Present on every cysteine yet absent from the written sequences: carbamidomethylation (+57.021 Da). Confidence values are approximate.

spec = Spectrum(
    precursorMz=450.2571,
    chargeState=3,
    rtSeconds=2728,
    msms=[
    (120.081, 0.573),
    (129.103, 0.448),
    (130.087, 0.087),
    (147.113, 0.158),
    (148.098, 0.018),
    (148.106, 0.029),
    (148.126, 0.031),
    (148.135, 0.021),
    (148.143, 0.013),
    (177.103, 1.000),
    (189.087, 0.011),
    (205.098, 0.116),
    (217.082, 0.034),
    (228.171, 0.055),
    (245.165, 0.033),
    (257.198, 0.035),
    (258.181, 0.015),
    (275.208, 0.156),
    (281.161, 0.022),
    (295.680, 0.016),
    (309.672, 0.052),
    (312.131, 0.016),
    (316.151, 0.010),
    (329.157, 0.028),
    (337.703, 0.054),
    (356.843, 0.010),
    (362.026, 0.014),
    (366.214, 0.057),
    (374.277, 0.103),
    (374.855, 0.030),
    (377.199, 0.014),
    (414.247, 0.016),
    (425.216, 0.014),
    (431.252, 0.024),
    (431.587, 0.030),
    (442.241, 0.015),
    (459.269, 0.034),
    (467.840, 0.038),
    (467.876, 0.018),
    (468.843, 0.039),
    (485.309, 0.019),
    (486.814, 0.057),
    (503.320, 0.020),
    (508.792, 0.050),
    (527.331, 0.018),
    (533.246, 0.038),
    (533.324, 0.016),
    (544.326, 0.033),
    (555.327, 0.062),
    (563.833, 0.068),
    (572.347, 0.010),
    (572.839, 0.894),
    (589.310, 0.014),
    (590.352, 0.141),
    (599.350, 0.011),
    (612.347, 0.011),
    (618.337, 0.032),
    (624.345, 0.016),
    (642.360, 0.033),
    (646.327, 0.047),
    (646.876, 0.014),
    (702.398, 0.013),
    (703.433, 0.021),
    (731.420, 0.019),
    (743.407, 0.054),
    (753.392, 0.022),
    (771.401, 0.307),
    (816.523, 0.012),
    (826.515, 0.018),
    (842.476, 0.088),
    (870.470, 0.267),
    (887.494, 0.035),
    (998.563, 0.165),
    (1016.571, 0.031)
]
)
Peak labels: [(147.11, "y1 +K"), (275.21, "y2 +K"), (374.28, "y3 +V"), (503.32, "y4 +E"), (590.35, "y5 +S"), (295.68, "y5²⁺"), (703.43, "y6 +L"), (816.52, "y7 +L"), (486.81, "y8²⁺ +R"), (544.33, "y9²⁺ +D"), (572.84, "y10²⁺ +G"), (431.25, "y11³⁺ +F"), (205.10, "b2 +GF"), (533.25, "b5 +GDR"), (646.33, "b6 +L"), (129.10, "y1-H2O"), (130.09, "y1-NH3"), (257.20, "y2-H2O"), (258.18, "y2-NH3"), (485.31, "y4-H2O"), (563.83, "y10-H2O²⁺"), (177.10, "a2"), (618.34, "a6"), (189.09, "internal SE-CO"), (217.08, "internal SE"), (228.17, "internal VK"), (316.15, "internal SEV"), (329.16, "internal GDR"), (442.24, "internal GDRL"), (120.08, "immonium F"), (431.59, "y11³⁺ M+1")]
Best match: GFGDRLLSEVKK
Chance of being right: 99%
Mods: none | Chemical formula: C60H101N17O18 | Calculated monoisotopic mass: 1347.7510 Da | Precursor error: -1.2 ppm | Intensity explained: 70% | Bond coverage: 11 of 11 | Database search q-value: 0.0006 | Order not shown by the fragments: none

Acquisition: Derived from Homo sapiens. Conditions of this sample: run type: fraction series; material: purified dynactin complex from brain; treatment: BS3 crosslinking; dose: 1.5 mM BS3; time: 2 hours crosslinking at 4 °C; extract: strong cation exchange crosslink enrichment; fraction: SCX fractions 22-23. Digestion enzyme: trypsin. MS used: Orbitrap Fusion Lumos.